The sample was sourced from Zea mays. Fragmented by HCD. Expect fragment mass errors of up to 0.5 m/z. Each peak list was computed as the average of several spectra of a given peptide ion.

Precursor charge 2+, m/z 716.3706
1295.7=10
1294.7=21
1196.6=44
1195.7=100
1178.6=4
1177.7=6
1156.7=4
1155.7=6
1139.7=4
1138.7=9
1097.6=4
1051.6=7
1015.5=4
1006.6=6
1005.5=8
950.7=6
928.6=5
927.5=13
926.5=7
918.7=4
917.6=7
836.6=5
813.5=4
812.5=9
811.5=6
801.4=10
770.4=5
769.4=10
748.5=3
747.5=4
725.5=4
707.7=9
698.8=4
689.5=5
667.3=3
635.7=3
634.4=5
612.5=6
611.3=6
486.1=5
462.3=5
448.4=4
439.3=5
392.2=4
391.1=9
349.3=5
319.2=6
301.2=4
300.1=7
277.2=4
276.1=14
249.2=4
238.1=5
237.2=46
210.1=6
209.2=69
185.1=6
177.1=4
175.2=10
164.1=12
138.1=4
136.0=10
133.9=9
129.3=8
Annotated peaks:
y1: 175.2
y3: 349.3
y4: 462.3
y6: 689.5
y7: 836.6
y8: 950.7
y9: 1051.6
y10: 1138.7
y11: 1195.7
y12: 1294.7
b2: 237.2
y11-H2O: 1177.7
b3-H2O: 276.1
b7-H2O: 725.5
a2: 209.2
prec-H2O^2+: 707.7
y10 13C: 1139.7
y11 13C: 1196.6
y12 13C: 1295.7
Hits:
#1 HVGSTNFNLLSSR, probability 0.99
Modified residues: none
Elemental formula: C61H98N20O20
Calculated monoisotopic mass: 1430.7266 Da
Share of listed intensity explained: 59%